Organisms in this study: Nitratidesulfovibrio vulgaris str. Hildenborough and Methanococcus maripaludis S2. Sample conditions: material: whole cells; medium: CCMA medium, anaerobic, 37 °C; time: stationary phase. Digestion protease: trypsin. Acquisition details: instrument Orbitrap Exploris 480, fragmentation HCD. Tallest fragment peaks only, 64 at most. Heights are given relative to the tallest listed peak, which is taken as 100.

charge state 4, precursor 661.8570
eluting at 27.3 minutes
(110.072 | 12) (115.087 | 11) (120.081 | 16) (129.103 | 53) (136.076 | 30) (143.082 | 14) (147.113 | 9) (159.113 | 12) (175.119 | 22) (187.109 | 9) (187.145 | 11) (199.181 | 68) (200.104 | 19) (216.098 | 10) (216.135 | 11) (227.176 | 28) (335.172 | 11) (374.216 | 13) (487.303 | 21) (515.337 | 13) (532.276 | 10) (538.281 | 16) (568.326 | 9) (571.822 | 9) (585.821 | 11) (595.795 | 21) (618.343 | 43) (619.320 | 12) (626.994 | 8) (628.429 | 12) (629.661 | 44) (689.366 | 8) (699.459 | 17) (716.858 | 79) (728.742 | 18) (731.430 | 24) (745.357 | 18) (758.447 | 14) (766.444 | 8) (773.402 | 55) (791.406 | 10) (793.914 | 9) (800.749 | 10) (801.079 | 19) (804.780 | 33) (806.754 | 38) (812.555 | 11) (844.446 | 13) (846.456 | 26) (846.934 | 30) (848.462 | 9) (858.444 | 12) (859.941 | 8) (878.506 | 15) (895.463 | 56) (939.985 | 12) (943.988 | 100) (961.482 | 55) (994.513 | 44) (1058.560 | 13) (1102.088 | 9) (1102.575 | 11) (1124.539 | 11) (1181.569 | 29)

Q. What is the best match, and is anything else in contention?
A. LLNTSKTPPFLIEDRTEASENLR
Assignment confidence: almost certain
Runners-up: none found

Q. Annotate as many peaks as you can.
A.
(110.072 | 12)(n/a) (115.087 | 11)(n/a) (120.081 | 16)(immonium F) (129.103 | 53)(n/a) (136.076 | 30)(n/a) (143.082 | 14)(n/a) (147.113 | 9)(n/a) (159.113 | 12)(n/a) (175.119 | 22)(y(1)) (187.109 | 9)(n/a) (187.145 | 11)(n/a) (199.181 | 68)(a(2)) (200.104 | 19)(n/a) (216.098 | 10)(internal NT) (216.135 | 11)(internal SK) (227.176 | 28)(b(2)) (335.172 | 11)(n/a) (374.216 | 13)(n/a) (487.303 | 21)(n/a) (515.337 | 13)(n/a) (532.276 | 10)(n/a) (538.281 | 16)(y(9)^2+) (568.326 | 9)(n/a) (571.822 | 9)(n/a) (585.821 | 11)(n/a) (595.795 | 21)(y(10)^2+) (618.343 | 43)(n/a) (619.320 | 12)(n/a) (626.994 | 8)(n/a) (628.429 | 12)(n/a) (629.661 | 44)(y(16)^3+) (689.366 | 8)(y(6)) (699.459 | 17)(n/a) (716.858 | 79)(y(12)^2+) (728.742 | 18)(n/a) (731.430 | 24)(n/a) (745.357 | 18)(n/a) (758.447 | 14)(b(7)) (766.444 | 8)(n/a) (773.402 | 55)(y(13)^2+) (791.406 | 10)(n/a) (793.914 | 9)(n/a) (800.749 | 10)(n/a) (801.079 | 19)(n/a) (804.780 | 33)(n/a) (806.754 | 38)(y(21)^3+) (812.555 | 11)(n/a) (844.446 | 13)(y(22)^3+) (846.456 | 26)(n/a) (846.934 | 30)(y(14)^2+) (848.462 | 9)(n/a) (858.444 | 12)(n/a) (859.941 | 8)(n/a) (878.506 | 15)(n/a) (895.463 | 56)(y(15)^2+) (939.985 | 12)(n/a) (943.988 | 100)(y(16)^2+) (961.482 | 55)(n/a) (994.513 | 44)(y(17)^2+) (1058.560 | 13)(y(18)^2+) (1102.088 | 9)(n/a) (1102.575 | 11)(n/a) (1124.539 | 11)(n/a) (1181.569 | 29)(n/a)
Probably mixed in: AAGYDDLMIQAR/2 at m/z 662.33, with b(2) 143.082, b(3) 200.104, y(3) 374.216, y(4) 487.303, y(5) 618.343, y(6) 731.430, y(7) 846.456, y(8) 961.482, y(9) 1124.539, y(10) 1181.569